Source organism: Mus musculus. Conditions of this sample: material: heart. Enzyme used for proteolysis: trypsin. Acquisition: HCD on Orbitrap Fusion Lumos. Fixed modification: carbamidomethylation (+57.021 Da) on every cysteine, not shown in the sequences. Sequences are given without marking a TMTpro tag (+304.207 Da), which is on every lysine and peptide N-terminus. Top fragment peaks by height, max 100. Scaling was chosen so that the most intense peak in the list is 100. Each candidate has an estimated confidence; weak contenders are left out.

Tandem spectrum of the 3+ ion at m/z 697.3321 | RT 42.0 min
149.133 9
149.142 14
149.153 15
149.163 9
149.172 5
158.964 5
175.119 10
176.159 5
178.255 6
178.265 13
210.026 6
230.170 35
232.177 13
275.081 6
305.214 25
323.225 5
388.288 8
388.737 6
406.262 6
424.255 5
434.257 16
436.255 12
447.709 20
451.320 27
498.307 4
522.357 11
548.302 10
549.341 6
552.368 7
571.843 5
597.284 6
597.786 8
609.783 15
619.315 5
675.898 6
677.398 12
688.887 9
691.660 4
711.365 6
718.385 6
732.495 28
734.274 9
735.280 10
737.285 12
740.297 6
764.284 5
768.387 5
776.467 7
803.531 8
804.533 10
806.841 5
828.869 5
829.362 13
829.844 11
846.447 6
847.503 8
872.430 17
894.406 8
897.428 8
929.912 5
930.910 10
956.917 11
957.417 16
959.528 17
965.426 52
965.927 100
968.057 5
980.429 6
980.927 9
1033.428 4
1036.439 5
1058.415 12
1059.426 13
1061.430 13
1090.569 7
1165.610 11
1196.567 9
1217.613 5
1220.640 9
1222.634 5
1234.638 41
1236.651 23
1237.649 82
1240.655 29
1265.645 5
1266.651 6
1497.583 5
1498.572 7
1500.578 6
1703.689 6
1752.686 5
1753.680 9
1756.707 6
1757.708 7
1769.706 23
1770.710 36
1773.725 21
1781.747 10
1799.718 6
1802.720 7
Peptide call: ENYGELADCCTK plus a sodium ion in place of a proton (+21.982 Da), site not determined 40%
Interpreted peaks: whole tag = 305.214; a1 = 406.262; b1 = 434.257; y1 = 451.320; b2 = 548.302; y2 = 552.368; y7++ = 597.284; y7++ isotope = 597.786; p-NH3+++ = 691.660; b3 = 711.365; b4 = 768.387; y11++ = 828.869; y4 = 872.430; b5 = 897.428